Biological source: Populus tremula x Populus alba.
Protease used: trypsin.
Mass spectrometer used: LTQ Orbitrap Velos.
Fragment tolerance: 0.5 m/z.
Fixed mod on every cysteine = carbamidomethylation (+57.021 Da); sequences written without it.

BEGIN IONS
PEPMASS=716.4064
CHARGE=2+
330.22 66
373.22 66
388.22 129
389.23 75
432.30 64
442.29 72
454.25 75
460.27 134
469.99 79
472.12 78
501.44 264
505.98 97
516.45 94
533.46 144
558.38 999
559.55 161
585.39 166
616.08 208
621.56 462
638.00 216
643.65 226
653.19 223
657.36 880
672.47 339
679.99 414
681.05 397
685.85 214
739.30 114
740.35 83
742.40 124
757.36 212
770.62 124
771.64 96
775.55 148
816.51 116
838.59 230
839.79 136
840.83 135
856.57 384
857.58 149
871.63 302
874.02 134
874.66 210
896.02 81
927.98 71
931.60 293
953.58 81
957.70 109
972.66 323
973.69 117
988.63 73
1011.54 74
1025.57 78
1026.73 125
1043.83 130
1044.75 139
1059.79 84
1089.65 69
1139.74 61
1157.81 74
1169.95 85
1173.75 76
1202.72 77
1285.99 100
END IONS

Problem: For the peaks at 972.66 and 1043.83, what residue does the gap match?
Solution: The step is 71.17; alanine (A) has residue mass 71.04 and matches it.

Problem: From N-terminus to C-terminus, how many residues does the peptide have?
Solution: Its length is 14 residues.

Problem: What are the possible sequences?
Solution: ATSEATTLVGLLQK, probability 99%

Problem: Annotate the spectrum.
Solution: 558.38: y5, 657.36: y6, 621.56: y12-H2O^2, 856.57: b9-H2O, 972.66: y9, 871.63: y8, 931.60: b10, 501.44: y4, 757.36: b8-H2O, 874.66: b9, 559.55: y5 isotope, 857.58: b9-H2O isotope, 775.55: b8, 533.46: a6, 1044.75: b11, 460.27: b5, 1043.83: y10, 388.22: y3, 1026.73: b11-H2O or y10-NH3, 770.62: y7, 973.69: y9 isotope, 1285.99: b13, 1025.57: y10-H2O, 1157.81: b12, 442.29: b5-H2O, 432.30: a5, 1139.74: b12-H2O

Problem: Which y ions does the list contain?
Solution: y3, y4, y5, y6, y7, y8, y9 and y10.

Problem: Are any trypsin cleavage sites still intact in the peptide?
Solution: Missed sites: 0.

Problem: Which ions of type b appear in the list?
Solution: b5, b8, b9, b10, b11, b12 and b13.

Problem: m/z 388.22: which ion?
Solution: Peak at m/z 388.22, assigned y3: the last 3 residues (LQK), charge 1+.